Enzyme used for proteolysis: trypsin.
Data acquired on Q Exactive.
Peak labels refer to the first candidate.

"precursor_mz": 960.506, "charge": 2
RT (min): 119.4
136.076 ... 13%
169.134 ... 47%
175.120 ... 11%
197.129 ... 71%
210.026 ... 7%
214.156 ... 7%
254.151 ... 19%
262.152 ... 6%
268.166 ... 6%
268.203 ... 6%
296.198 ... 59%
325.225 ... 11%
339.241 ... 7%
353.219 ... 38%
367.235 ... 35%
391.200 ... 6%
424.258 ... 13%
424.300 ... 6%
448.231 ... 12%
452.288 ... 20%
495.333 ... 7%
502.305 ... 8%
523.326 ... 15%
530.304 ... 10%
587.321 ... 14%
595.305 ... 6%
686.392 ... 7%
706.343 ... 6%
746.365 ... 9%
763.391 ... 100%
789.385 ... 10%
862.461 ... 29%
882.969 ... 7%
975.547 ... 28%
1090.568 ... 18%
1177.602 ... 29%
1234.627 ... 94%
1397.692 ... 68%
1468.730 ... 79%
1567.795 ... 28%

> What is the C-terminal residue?
Arginine, i.e. R.

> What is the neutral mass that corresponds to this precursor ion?
That works out to 1918.997 Da: (m/z − 1.00728) × 2.

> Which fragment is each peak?
y(1) +R 175.12, y(2) +S 262.15, y(3) +W 448.23, y(4) +F 595.31, y(6) +PA 763.39, y(7) +V 862.46, y(8) +I 975.55, y(9) +D 1090.57, y(10) +S 1177.60, y(11) +G 1234.63, y(12) +Y 1397.69, y(13) +A 1468.73, y(14) +V 1567.80, b(3) +GVP 254.15, b(4) +V 353.22, b(5) +V 452.29, b(6) +A 523.33, b(7) +Y 686.39, y(6)-NH3 746.37, a(4) 325.23, a(6) 495.33, internal VP-CO 169.13, internal VP 197.13, internal VPA 268.17, internal VPV 296.20, internal PVVA 367.24, internal VAYG 391.20, internal PVVAYG 587.32, Y immonium 136.08

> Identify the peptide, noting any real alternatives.
GVPVVAYGSDIVPAFWSR
How sure: near certain
Runners-up: none found

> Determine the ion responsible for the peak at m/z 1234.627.
Ion y(11) is the peak at m/z 1234.627: the last 11 residues (GSDIVPAFWSR), charge 1+.

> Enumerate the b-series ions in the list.
b3, b4, b5, b6 and b7.

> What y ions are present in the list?
y1, y2, y3, y4, y6, y7, y8, y9, y10, y11, y12, y13 and y14.

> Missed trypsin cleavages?
Missed sites: 0.